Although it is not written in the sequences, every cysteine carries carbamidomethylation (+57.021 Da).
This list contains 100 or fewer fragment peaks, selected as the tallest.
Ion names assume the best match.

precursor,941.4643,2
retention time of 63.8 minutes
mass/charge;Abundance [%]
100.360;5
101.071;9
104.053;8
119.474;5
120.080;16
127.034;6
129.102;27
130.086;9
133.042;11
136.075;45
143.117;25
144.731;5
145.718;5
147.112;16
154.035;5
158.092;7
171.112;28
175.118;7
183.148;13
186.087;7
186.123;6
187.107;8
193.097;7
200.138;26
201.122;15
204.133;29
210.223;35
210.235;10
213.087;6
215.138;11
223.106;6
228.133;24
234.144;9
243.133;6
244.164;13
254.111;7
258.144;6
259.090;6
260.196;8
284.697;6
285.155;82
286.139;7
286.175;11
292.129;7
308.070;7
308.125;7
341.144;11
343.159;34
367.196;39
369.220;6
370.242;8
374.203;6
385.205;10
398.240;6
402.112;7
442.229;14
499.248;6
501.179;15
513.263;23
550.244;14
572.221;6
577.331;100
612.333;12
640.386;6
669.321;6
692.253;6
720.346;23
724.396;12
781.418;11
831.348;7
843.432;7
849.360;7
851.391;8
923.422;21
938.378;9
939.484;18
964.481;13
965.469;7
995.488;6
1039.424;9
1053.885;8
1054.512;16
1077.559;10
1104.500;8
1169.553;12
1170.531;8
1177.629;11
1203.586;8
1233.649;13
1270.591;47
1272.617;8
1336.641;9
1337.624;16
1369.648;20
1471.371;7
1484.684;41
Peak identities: 120.080 F immonium; 129.102 y1-H2O; 130.086 y1-NH3; 136.075 Y immonium; 143.117 a2; 147.112 y1; 171.112 b2; 186.123 y2-H2O; 187.107 y2-NH3; 200.138 int NI-CO; 201.122 int VT; 204.133 y2; 228.133 int NI; 285.155 b3; 343.159 int NID; 367.196 y3; 370.242 a4; 374.203 int PIY; 398.240 b4; 442.229 int VNID; 513.263 b5; 577.331 y5; 612.333 b6; 724.396 y6; 781.418 y7; 939.484 y9; 1054.512 y10; 1169.553 y11; 1270.591 y12; 1369.648 y13; 1484.684 y14
Rank 1: AVNIDVTDDGTGFPIYGK - 0.99
Elemental formula: C84H128N20O29; Theoretical neutral mass: 1880.9156 Da; Error: -0.8 ppm; Bonds covered: 14 of 17; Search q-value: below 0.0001

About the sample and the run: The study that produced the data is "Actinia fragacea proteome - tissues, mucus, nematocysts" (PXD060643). organism=Actinia fragacea. Sample details: material: nematocysts; extract: SDT buffer protein extract, trypsin digest. Digestion protease: trypsin. MS/MS acquired on Q Exactive HF.